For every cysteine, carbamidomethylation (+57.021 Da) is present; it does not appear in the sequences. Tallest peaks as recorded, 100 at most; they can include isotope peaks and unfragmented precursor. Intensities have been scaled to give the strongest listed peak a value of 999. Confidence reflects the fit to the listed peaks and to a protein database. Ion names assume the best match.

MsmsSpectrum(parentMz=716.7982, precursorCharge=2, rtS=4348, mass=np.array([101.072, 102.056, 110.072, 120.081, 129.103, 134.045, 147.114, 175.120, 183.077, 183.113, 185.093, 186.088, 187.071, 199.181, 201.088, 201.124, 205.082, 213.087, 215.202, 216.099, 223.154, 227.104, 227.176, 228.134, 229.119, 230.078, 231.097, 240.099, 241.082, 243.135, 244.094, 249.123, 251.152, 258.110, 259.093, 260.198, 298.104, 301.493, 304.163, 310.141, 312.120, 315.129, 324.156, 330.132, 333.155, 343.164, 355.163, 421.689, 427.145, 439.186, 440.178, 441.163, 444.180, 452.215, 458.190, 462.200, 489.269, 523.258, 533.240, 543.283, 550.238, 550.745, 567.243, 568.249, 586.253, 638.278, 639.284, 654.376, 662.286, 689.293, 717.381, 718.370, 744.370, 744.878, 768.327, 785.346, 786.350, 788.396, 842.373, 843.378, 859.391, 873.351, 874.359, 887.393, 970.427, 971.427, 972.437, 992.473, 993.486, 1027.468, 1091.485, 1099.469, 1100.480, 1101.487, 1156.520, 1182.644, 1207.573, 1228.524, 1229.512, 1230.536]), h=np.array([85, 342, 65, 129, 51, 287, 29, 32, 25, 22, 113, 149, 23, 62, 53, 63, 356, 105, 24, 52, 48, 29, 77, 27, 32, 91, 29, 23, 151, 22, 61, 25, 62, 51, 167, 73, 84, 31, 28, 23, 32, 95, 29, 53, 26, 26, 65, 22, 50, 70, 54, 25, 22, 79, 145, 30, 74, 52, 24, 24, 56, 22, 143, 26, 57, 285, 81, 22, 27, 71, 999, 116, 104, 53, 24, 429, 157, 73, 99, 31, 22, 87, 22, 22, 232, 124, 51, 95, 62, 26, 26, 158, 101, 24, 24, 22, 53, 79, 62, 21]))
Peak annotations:
101.07  immonium Q
102.06  immonium E
120.08  immonium F
134.05  y1
185.09  a2
187.07  y2-H2O
205.08  y2
213.09  b2
310.14  b3
312.12  int. EEA-H2O
315.13  int. GQE
324.16  int. PPE
330.13  int. EEA
333.16  int. FGQ
355.16  int. PEQ
439.19  b4
452.22  int. PPEQ
458.19  int. QEEA
462.20  int. FGQE
567.24  b5
568.25  b5 isotope
638.28  b6
639.28  b6 isotope
768.33  b7-NH3
785.35  b7
786.35  b7 isotope
842.37  b8
843.38  b8 isotope
970.43  b9
971.43  b9 isotope
972.44  b9 2nd isotope
1099.47  b10
1100.48  b10 isotope
1101.49  b10 2nd isotope
1228.52  b11
Ranking:
- DPPEQAFGQEEAD [98%]
Modified residues: none; Calculated monoisotopic mass: 1431.5790 Da; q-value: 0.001; Protein: U3 small nucleolar RNA-associated protein 25 homolog (UTP25, Q5ZLG3); Position in protein: 136-148; Observed mass: 1431.582 Da; Cleavage: one end was not made by the enzyme

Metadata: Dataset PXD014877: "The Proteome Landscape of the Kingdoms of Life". The sample: organism: Gallus gallus; fraction: high-pH fraction 7. Proteins were subjected to digestion with trypsin. MS2 spectra: HCD, acquired on Q Exactive.